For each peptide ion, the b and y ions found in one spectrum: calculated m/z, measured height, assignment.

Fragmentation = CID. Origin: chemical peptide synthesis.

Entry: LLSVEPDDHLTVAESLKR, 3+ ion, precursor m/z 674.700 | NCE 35
227.175	5	b2+
252.169	1	y4++
303.214	1	y2+
314.207	2	b3+
352.208	1	y6++
401.743	1	y7++
413.276	1	b4+
416.298	1	y3+
503.330	1	y4+
503.746	1	b9++
508.809	1	y9++
542.318	3	b5+
560.288	1	b10++
577.338	1	y10++
610.812	1	b11++
632.373	1	y5+
634.852	2	y11++
639.371	1	b6+
660.346	1	b12++
692.365	1	y12++
703.410	1	y6+
740.891	50	y13++
760.386	1	b14++
802.478	1	y7+
805.413	25	y14++
854.947	15	y15++
860.444	1	b16++
869.425	1	b8+
898.463	100	y16++
903.526	1	y8+
924.491	1	b17++
955.005	2	y17++
1006.484	1	b9+
1016.610	1	y9+
1153.669	1	y10+
1268.696	1	y11+
1319.684	1	b12+
1383.723	1	y12+
1390.721	1	b13+
1480.775	1	y13+

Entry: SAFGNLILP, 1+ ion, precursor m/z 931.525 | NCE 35
477.209	2	b5+
569.366	1	y5+
590.293	3	b6+
703.377	19	b7+
773.456	3	y7+
816.461	100	b8+

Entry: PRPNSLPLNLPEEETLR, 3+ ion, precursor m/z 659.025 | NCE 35
195.129	1	y3++
233.132	2	b4++
254.161	2	b2+
259.650	1	y4++
276.648	1	b5++
288.203	2	y2+
324.172	2	y5++
333.190	3	b6++
351.214	1	b3+
381.716	3	b7++
389.251	2	y3+
437.219	47	y7++
438.259	15	b8++
465.257	2	b4+
493.761	8	y8++
495.280	36	b9++
518.293	4	y4+
550.783	1	y9++
551.822	100	b10++
552.289	100	b5+
600.348	3	b11++
607.325	2	y10++
647.336	28	y5+
664.870	1	b12++
665.373	15	b6+
712.393	2	y12++
729.391	3	b13++
762.426	1	b7+
776.378	7	y6+
793.912	3	b14++
844.436	3	b15++
861.457	10	y15++
873.431	98	y7+
875.510	13	b8+
900.978	4	b16++
939.508	2	y16++
986.515	6	y8+
989.553	6	b9+
1100.558	6	y9+
1102.637	16	b10+
1213.642	1	y10+
1310.695	1	y11+

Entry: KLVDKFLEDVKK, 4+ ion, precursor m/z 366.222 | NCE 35
138.108	1	y2++
147.113	5	y1+
171.131	1	b3++
187.642	100	y3++
206.787	1	y5+++
242.186	1	b2+
244.481	1	y6+++
244.487	1	b6+++
245.155	5	y4++
275.208	11	y2+
282.181	1	b7+++
292.692	1	b5++
293.504	14	y7+++
309.676	1	y5++
325.195	1	b8+++
336.203	12	y8+++
341.255	2	b3+
366.219	1	y6++
366.226	1	b6++
374.276	1	y3+
374.545	1	y9+++
407.568	5	y10+++
422.768	2	b7++
439.259	13	b11+++
439.753	13	y7++
445.262	16	y11+++
456.282	4	b4+
487.289	2	b8++
489.303	3	y4+
503.800	1	y8++
544.803	45	b9++
561.314	4	y9++
584.377	3	b5+
594.337	1	b10++
610.848	1	y10++
618.346	2	y5+
667.390	1	y11++
731.430	1	y6+
731.445	1	b6+
844.529	1	b7+
878.498	1	y7+
1088.599	1	b9+

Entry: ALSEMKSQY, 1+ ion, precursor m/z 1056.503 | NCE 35
310.140	2	y2+
397.172	2	y3+
401.203	14	b4+
525.267	27	y4+
532.244	34	b5+
656.307	28	y5+
660.339	27	b6+
747.371	67	b7+
785.350	9	y6+
872.382	26	y7+
875.429	100	b8+
985.466	1	y8+

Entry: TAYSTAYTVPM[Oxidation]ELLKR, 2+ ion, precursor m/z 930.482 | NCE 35
303.214	1	y2+
336.155	1	b3+
416.298	3	y3+
423.187	1	b4+
501.294	1	y8++
524.235	2	b5+
529.382	3	y4+
551.818	2	y9++
595.272	4	b6+
633.350	4	y10++
658.425	2	y5+
719.392	5	y12++
758.336	5	b7+
762.908	10	y13++
805.460	4	y6+
843.426	1	b15++
844.440	13	y14++
859.383	5	b8+
879.958	3	y15++
902.513	100	y7+
958.452	3	b9+
1001.581	24	y8+
1055.504	1	b10+
1102.629	35	y9+
1202.540	5	b11+
1265.692	37	y10+
1331.582	1	b12+
1336.729	11	y11+
1437.777	3	y12+
1444.667	1	b13+
1524.809	2	y13+
1557.750	1	b14+
1685.845	1	b15+

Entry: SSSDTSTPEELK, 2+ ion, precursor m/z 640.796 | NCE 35
175.071	1	b2+
260.197	9	y2+
262.103	1	b3+
358.695	1	y6++
377.130	11	b4+
389.239	5	y3+
402.211	1	y7++
452.735	1	y8++
478.178	26	b5+
510.248	1	y9++
518.282	3	y4+
565.210	14	b6+
597.280	3	y11++
615.335	100	y5+
666.258	20	b7+
716.383	49	y6+
763.310	1	b8+
803.415	62	y7+
892.353	3	b9+
904.462	31	y8+
1019.489	16	y9+
1021.396	9	b10+
1106.521	21	y10+
1134.480	8	b11+
1193.553	1	y11+

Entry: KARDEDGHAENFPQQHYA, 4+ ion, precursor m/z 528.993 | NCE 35
200.139	1	b2+
236.137	1	b4++
239.117	1	b6+++
253.118	3	y2+
258.124	1	b7+++
259.622	1	y4++
303.811	1	b8+++
323.651	1	y5++
356.240	1	b3+
358.172	2	b6++
386.683	1	b7++
390.177	4	y3+
445.711	5	y7++
447.871	1	y11+++
455.212	6	b8++
471.267	4	b4+
489.892	8	b13+++
490.731	3	b9++
502.733	6	y8++
505.220	1	y13+++
518.236	13	y4+
532.578	3	b14+++
548.234	1	y14+++
555.252	6	b10++
567.254	1	y9++
575.264	3	b15+++
602.773	1	y10++
612.274	44	b11++
620.951	4	b16+++
638.610	2	y16+++
646.294	9	y5+
662.289	9	y17+++
671.302	1	y11++
685.808	100	b12++
699.813	3	y12++
715.337	2	b6+
734.334	3	b13++
743.347	59	y6+
757.326	1	y13++
772.358	1	b7+
798.363	2	b14++
821.848	2	y14++
862.393	2	b15++
879.361	1	y15++
890.416	1	y7+
909.417	1	b8+
957.412	1	y16++
980.454	1	b9+
1004.458	2	y8+
1012.454	1	b17++
1109.497	1	b10+
1133.501	1	y9+
1204.538	1	y10+
1370.608	1	b12+

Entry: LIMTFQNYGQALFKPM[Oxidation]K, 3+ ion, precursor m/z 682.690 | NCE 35
227.175	5	b2+
260.152	1	y4++
294.148	1	y2+
358.216	1	b3+
390.228	1	y6++
391.201	1	y3+
425.746	1	y7++
459.264	2	b4+
489.776	1	y8++
518.286	2	y9++
519.296	1	y4+
606.332	1	b5+
656.840	11	y11++
666.364	3	y5+
720.869	9	y12++
734.391	1	b6+
779.448	1	y6+
794.403	12	y13++
828.434	1	b14++
844.927	25	y14++
848.433	1	b7+
850.486	1	y7+
876.961	1	b15++
910.447	100	y15++
950.478	1	b16++
966.989	1	y16++
978.544	1	y8+
1011.497	1	b8+
1035.566	1	y9+
1068.518	1	b9+
1196.577	1	b10+
1198.629	1	y10+
1312.672	1	y11+

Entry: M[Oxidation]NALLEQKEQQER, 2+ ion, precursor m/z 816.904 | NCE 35
262.086	13	b2+
304.162	8	y2+
333.123	36	b3+
409.212	1	y6++
432.220	15	y3+
446.207	19	b4+
473.241	1	y7++
537.268	1	b9++
559.291	11	b5+
560.279	50	y4+
594.304	10	y9++
650.846	16	y10++
665.327	1	b11++
686.365	46	y11++
688.333	15	b6+
689.321	81	y5+
729.848	1	b12++
743.386	11	y12++
944.487	9	b8+
945.475	79	y7+
1073.530	19	b9+
1074.517	100	y8+
1187.601	75	y9+
1201.588	9	b10+
1300.686	29	y10+
1329.647	4	b11+
1371.723	7	y11+
1458.689	11	b12+